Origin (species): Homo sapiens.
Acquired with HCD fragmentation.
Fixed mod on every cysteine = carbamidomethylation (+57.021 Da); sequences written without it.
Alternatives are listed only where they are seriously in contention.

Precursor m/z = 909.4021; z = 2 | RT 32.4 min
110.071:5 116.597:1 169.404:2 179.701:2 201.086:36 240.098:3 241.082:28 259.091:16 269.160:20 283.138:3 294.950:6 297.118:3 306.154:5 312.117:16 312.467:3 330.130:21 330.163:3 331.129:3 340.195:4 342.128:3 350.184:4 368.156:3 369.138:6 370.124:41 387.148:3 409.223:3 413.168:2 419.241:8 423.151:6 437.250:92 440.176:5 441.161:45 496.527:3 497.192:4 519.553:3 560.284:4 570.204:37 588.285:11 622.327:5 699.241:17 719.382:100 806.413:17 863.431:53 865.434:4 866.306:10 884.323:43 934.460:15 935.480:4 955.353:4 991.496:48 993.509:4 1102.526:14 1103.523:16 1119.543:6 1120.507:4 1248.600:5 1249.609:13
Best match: [Gln->pyro-Glu]-QEEAEEQGAGSPGQPAHL, probability 0.99
Mods: cyclisation to pyroglutamate on the N-terminus
Molecular formula: C75H112N22O31
Precursor mass error: +1.8 ppm
Intensity explained: 91%
Bonds covered: 14 of 17
Organism: Homo sapiens
Measured neutral mass: 1816.790 Da
Stretches of unproven order: Q1-E2, G13-Q14, H17-L18
Fragment annotation: 110.071 Imm-H, 201.086 EA internal, 241.082 b2, 259.091 EE internal, 269.160 y2, 283.138 PGQ internal, 306.154 PAH internal, 312.117 EEA-H2O internal, 330.130 EEA internal, 340.195 y3, 342.128 a3, 369.138 EEQ-H2O internal, 370.124 b3, 387.148 EEQ internal, 413.168 a4, 419.241 y4-H2O, 423.151 b4-H2O, 437.250 y4, 441.161 b4, 560.284 y12^2, 570.204 b5, 588.285 PGQPAH internal, 622.327 y6, 699.241 b6, 719.382 y7, 806.413 y8, 863.431 y9, 866.306 b8-H2O, 884.323 b8, 934.460 y10, 955.353 b9, 991.496 y11, 1102.526 y12-NH3, 1103.523 y12-NH3 13C, 1119.543 y12, 1248.600 y13